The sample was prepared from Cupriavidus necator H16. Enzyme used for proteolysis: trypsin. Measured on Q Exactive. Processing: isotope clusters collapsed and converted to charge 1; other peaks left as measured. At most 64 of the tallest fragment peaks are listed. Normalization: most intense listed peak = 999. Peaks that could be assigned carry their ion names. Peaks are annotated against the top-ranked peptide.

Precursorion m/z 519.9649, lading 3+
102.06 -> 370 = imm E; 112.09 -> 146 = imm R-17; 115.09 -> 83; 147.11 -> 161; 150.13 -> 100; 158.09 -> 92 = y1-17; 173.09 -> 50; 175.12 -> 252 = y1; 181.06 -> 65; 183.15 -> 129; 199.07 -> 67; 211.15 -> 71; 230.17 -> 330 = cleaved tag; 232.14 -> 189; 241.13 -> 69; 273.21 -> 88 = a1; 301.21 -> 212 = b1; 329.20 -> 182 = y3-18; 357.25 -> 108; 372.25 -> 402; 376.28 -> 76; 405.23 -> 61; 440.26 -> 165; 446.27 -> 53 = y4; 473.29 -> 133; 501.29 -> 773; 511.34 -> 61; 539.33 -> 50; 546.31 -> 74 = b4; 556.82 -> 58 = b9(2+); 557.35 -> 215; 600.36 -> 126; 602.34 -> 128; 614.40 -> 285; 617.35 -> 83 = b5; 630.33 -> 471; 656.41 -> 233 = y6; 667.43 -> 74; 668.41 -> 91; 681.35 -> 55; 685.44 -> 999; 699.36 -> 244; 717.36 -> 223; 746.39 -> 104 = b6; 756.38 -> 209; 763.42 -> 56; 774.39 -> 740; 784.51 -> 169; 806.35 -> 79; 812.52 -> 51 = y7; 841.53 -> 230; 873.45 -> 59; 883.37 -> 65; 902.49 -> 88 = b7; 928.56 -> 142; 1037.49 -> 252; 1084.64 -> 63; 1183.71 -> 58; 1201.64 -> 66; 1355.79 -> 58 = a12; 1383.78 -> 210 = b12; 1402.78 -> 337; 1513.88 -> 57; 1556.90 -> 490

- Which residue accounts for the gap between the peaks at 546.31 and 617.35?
  The spacing comes out at 71.04. That corresponds to alanine (A), residue mass 71.04.

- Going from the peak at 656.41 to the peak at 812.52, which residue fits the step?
  The difference is 156.11, which corresponds to arginine (R), residue mass 156.10.

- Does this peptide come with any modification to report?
  Yes, it carries a TMT 6/10/11-plex tag on the N-terminus.

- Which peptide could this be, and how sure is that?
  * (+229.16)-ASGTAERPIVTAR (probable)

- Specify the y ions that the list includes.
  y1, y4, y6 and y7.

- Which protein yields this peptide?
  NADH oxidase (H16_B0332, Q0K4E2), residues 62 to 74.